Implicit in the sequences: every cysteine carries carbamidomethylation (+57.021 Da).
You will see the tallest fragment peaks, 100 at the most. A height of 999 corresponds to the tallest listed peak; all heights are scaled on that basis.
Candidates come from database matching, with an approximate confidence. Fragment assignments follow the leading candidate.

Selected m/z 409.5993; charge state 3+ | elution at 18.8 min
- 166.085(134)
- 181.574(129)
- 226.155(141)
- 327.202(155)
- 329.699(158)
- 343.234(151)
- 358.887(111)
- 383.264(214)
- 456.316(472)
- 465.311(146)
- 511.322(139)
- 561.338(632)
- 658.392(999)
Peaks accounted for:
166.085 → y1
226.155 → PK internal
329.699 → y6(2+)
343.234 → b3
456.316 → b4
561.338 → y5
658.392 → y6
Best hit: TKILIPPKGLF
Confidence: very high, 99%
Modified residues: none; Chemical formula: C61H103N13O13; Calculated mass: 1225.7798 Da; Error: -3.1 ppm; Intensity explained: 75%; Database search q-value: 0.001

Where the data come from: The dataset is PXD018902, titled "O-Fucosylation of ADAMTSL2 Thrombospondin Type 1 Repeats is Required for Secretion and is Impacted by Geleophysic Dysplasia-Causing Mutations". Derived from Mus musculus. Sample details: strain: HEK293T (expression host); material: purified recombinant ADAMTSL2-Myc-6xHis protein. The enzyme used for digestion was chymotrypsin. Instrument and fragmentation method: Q Exactive, HCD.